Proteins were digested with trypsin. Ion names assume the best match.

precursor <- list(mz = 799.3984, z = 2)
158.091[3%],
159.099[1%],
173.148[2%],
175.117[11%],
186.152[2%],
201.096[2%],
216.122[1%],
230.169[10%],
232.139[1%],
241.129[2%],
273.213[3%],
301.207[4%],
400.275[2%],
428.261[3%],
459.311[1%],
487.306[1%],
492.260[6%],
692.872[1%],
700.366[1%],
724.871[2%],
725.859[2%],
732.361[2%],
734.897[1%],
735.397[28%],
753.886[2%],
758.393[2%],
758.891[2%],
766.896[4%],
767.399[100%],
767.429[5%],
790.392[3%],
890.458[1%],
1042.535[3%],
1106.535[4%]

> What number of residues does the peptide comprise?
Residues: 12.

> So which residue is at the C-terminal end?
Residue: arginine (R).

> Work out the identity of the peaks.
175.117	y1 +R
492.260	y4 +GLM(ox)
301.207	b1 +(tmt)-A
400.275	b2 +V
487.306	b3 +S
890.458	b6 +M(ox)QQ
1106.535	b8 +TD
158.091	y1-NH3
428.261	y4-CH4SO
1042.535	b8-CH4SO
273.213	a1
459.311	a3
767.399	precursor-CH4SO++
790.392	precursor-H2O++
230.169	intact tag

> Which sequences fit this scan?
(tmt)-AVSM(ox)QQTDGLM(ox)R
Chance of being right: 99%

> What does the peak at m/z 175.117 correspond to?
Identity of m/z 175.117: y1 - the last residue (R), charge 1+.